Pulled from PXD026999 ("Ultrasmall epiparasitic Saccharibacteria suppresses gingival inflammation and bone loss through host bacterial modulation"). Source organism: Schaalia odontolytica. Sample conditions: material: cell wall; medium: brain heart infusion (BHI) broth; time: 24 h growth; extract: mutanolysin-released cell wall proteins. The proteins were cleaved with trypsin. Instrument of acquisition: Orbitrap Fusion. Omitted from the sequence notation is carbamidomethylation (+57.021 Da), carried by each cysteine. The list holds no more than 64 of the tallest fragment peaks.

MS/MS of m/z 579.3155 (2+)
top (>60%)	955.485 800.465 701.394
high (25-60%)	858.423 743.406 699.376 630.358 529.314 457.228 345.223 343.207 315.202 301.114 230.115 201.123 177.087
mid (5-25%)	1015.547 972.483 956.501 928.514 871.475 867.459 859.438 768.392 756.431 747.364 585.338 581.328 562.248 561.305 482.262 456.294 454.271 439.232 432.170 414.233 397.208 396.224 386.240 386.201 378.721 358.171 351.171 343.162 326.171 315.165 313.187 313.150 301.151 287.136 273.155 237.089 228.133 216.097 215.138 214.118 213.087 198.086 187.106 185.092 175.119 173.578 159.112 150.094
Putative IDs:
* AASGAVATPVASR [0.99]
Precursor error: -3.1 ppm | Share of listed intensity explained: 29% | Cleavages seen: 8 of 12 | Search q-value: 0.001 | Observed mass: 1156.616 Da | Peptide ends: one end was not made by the enzyme | Order taken from the database: P9-S12
Peak annotations:
y1: 175.119
internal ASG-H2O: 198.086
internal ASG: 216.097
internal GAV: 228.133
b3: 230.115
b4: 287.136
internal SGAV: 315.165
b5: 358.171
b6-H2O: 439.232
y5: 529.314
y6: 630.358
y7: 701.394
y8: 800.465
y10: 928.514
y11: 1015.547